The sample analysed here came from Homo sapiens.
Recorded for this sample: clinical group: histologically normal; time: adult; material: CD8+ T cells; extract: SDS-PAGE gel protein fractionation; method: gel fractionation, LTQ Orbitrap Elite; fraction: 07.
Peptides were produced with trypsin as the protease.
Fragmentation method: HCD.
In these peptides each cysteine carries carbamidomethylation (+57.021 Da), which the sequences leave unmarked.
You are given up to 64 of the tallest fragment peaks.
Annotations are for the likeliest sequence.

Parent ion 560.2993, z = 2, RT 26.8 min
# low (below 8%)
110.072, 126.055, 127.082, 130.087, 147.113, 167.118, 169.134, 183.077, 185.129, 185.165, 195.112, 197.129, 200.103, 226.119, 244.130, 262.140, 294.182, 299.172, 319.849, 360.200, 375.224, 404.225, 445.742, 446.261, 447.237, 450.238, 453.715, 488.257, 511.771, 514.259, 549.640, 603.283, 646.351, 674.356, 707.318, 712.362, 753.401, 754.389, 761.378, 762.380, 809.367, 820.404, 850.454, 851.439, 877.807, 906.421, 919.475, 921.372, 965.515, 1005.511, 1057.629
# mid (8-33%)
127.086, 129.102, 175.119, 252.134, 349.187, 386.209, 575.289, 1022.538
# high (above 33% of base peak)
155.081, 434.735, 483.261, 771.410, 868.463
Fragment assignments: 175.119 is y1 +R; 360.200 is y3 +GQ; 488.257 is y4 +Q; 575.289 is y5 +S; 674.356 is y6 +V; 771.410 is y7 +P; 386.209 is y7++; 868.463 is y8 +P; 434.735 is y8++; 965.515 is y9 +P; 483.261 is y9++; 1022.538 is y10 +G; 511.771 is y10++; 155.081 is b2 +PG; 252.134 is b3 +P; 349.187 is b4 +P; 753.401 is y7-H2O; 754.389 is y7-NH3; 850.454 is y8-H2O; 851.439 is y8-NH3; 1005.511 is y10-NH3; 127.086 is a2; 167.118 is int. PP-CO; 169.134 is int. PV-CO; 195.112 is int. PP; 197.129 is int. PV; 294.182 is int. PPV
Possible sequences:
1. PGPPPVSQGQR - very high
Monoisotopic mass: 1118.5833 Da
Precursor error: +0.7 ppm
Intensity explained: 82%
Cleavages seen: 9 of 10
Protein match: Nuclear factor of activated T-cells, cytoplasmic 2 (NFATC2, Q13469)
Protein's organism: Homo sapiens
Measured neutral mass: 1118.584 Da